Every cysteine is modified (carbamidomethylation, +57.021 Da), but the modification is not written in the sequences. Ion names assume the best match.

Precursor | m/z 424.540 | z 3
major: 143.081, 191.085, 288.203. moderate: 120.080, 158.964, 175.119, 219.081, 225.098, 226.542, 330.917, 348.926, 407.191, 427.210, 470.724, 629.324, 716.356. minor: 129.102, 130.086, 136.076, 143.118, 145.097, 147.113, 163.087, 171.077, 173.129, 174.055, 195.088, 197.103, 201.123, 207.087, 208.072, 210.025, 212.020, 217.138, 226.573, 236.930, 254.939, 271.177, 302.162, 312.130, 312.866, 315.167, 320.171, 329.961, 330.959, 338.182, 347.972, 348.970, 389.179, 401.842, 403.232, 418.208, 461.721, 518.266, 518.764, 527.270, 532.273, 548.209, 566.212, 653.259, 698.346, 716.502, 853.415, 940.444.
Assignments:
y1	175.119
y2	288.203
y3	403.232
y4	532.273
y5	629.324
y5++	315.167
y6	716.356
y7	853.415
y7++	427.210
y8	940.444
y8++	470.724
y9++	527.270
b2	219.081
y2-NH3	271.177
y6-H2O	698.346
y7-H2O++	418.208
y8-H2O++	461.721
y9-H2O++	518.266
a2	191.085
internal IS-CO	173.129
internal SH-CO	197.103
internal IS	201.123
internal SH-H2O	207.087
internal SH	225.098
internal SHS	312.130
internal ISH-H2O	320.171
internal ISH	338.182
y9-H2O++ M+1	518.764
Best candidate: SMISHSPEDLR [0.99]
Elemental formula: C52H86N16O19S | Monoisotopic mass: 1270.5976 Da | Intensity explained: 51% | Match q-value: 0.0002 | From protein: NADP-dependent oxidoreductase domain-containing protein (FOMPIDRAFT_1124669, S8FCD8) | Order not fixed by the main ion series: S1-M2

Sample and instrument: Taxonomy: Fomitopsis pinicola. Proteolysis was carried out with trypsin. Run on Orbitrap Exploris 480.